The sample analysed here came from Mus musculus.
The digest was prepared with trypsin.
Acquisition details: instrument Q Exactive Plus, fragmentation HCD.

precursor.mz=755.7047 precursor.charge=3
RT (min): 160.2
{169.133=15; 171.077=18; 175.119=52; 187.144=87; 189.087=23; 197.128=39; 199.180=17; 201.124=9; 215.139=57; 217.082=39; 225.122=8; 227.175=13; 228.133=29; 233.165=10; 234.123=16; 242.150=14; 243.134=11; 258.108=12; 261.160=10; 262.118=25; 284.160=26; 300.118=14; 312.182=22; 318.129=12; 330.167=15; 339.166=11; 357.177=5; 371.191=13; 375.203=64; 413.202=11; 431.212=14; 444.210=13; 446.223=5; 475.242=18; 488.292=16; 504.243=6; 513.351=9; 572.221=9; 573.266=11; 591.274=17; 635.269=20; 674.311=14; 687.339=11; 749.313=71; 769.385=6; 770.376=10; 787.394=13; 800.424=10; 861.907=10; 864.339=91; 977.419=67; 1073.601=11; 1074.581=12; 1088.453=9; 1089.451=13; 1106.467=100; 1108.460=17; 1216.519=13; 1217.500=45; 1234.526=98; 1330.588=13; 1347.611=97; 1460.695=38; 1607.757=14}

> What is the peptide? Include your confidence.
  LTSELNFLLQEIDNC[+57.0215]YHR [0.99]

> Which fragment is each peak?
175.119 = y1, 312.182 = y2, 475.242 = y3, 635.269 = y4, 749.313 = y5, 864.339 = y6, 977.419 = y7, 1106.467 = y8, 1234.526 = y9, 1347.611 = y10, 674.311 = y10++, 1460.695 = y11, 1607.757 = y12, 215.139 = b2, 431.212 = b4, 1088.453 = y8-H2O, 1089.451 = y8-NH3, 1216.519 = y9-H2O, 1217.500 = y9-NH3, 1330.588 = y10-NH3, 197.128 = b2-H2O, 284.160 = b3-H2O, 413.202 = b4-H2O, 787.394 = b7-H2O, 187.144 = a2, 171.077 = internal-TS-H2O, 189.087 = internal-TS, 199.180 = internal-LL-CO, 217.082 = internal-SE, 225.122 = internal-EL-H2O, 227.175 = internal-LL, 228.133 = internal-LN, 233.165 = internal-FL-CO, 234.123 = internal-NF-CO, 242.150 = internal-LQ, 243.134 = internal-EL, 258.108 = internal-QE, 261.160 = internal-FL, 262.118 = internal-NF, 300.118 = internal-TSE-H2O, 318.129 = internal-TSE, 330.167 = internal-SEL, 339.166 = internal-ELN-H2O, 357.177 = internal-ELN, 371.191 = internal-LQE, 375.203 = internal-LNF, 444.210 = internal-SELN, 504.243 = internal-ELNF

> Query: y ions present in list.
y1, y2, y3, y4, y5, y6, y7, y8, y9, y10, y11 and y12.

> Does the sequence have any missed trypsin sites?
No missed cleavages.

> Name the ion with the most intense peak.
The peak at m/z 1106.467 belongs to y8, i.e. the last 8 residues (EIDNCYHR), charge 1+.

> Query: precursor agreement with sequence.
The deviation from the calculated m/z of 755.7038 is +1.2 ppm.